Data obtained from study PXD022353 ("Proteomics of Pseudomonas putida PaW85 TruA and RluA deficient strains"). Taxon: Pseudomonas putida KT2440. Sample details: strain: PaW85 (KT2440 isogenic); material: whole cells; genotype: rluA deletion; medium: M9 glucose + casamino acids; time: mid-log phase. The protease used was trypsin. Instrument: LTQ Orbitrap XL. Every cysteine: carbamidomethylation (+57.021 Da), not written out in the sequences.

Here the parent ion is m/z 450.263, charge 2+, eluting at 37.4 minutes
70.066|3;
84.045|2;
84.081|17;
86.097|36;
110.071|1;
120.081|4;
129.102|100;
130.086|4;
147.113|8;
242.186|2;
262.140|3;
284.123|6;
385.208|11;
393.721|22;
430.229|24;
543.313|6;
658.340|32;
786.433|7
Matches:
1. IKDLPADK | secure, 99%
Chemical formula: C40H70N10O13
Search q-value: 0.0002
Taxon: Pseudomonas putida
Precursor neutral mass: 898.511 Da
Order not fixed by the main ion series: P5-A6
Fragment assignments: 129.102 is y1-H2O | 86.097 is imm. L/I | 658.340 is y6 | 430.229 is y4 | 393.721 is y7 2+ | 84.081 is imm. K-NH3 | 385.208 is y7-NH3 2+ | 147.113 is y1 | 786.433 is y7 | 284.123 is internal PAD | 543.313 is y5 | 130.086 is y1-NH3 | 70.066 is imm. P | 262.140 is y2 | 242.186 is b2